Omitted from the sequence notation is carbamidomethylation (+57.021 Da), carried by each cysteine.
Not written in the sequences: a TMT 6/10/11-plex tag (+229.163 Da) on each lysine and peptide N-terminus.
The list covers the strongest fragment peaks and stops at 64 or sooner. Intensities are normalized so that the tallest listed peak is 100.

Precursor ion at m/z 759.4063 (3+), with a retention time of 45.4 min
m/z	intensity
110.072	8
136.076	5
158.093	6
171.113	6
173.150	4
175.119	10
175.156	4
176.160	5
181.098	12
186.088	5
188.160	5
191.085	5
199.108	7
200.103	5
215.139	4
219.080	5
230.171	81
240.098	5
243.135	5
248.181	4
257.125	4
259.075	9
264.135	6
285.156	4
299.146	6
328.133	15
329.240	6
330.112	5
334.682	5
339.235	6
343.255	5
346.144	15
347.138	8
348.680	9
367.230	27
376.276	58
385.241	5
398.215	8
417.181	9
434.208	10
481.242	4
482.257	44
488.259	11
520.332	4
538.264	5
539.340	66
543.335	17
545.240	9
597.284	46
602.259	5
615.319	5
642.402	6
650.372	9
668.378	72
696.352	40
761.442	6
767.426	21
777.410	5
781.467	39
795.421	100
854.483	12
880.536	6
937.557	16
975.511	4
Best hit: HN(deam)DVVPTM(ox)AQGVLEYK, fairly confident
Formula: C95[13C]8H164N22[15N]2O31S; Monoisotopic mass: 2275.1924 Da; Matched intensity: 85%; Bonds covered: 11 of 15; Neutral mass: 2275.197 Da; Order taken from the database: P6-Q10
Fragment matches: 110.072 = imm(H), 136.076 = imm(Y), 158.093 = internal QG-CO, 171.113 = internal PT-CO, 181.098 = internal PT-H2O, 186.088 = internal QG, 191.085 = internal M(ox)A-CO, 199.108 = internal PT, 200.103 = internal AQ, 215.139 = internal LE-CO, 219.080 = internal M(ox)A, 230.171 = cleaved tag, 243.135 = internal LE, 257.125 = internal AQG, 285.156 = internal QGV, 299.146 = b3++, 328.133 = internal PTM(ox)-H2O, 339.235 = a1+, 346.144 = internal PTM(ox), 347.138 = internal M(ox)AQ, 348.680 = b4++, 367.230 = b1+, 376.276 = y1+, 398.215 = b5++, 417.181 = internal PTM(ox)A, 482.257 = b2+, 488.259 = b7-H2O++, 539.340 = y2+, 545.240 = internal PTM(ox)AQ, 597.284 = b3+, 602.259 = internal PTM(ox)AQG, 650.372 = y3-H2O+, 668.378 = y3+, 696.352 = b4+, 767.426 = a5+, 777.410 = b5-H2O+, 781.467 = y4+, 795.421 = b5+, 880.536 = y5+, 937.557 = y6+, 975.511 = b7-H2O+

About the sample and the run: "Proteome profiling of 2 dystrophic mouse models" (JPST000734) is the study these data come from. This one is from Mus musculus. Sample details: strain: C57BL/6 background; material: tibialis anterior muscle; health: mixed: healthy and Duchenne muscular dystrophy models; time: 16 weeks of age; multiplexed genotypes: wild type, mdx, mdx52 (3 mice each); fraction: IEF fraction 41. Enzyme: trypsin. Instrument used: Q Exactive. Fragmentation used: HCD.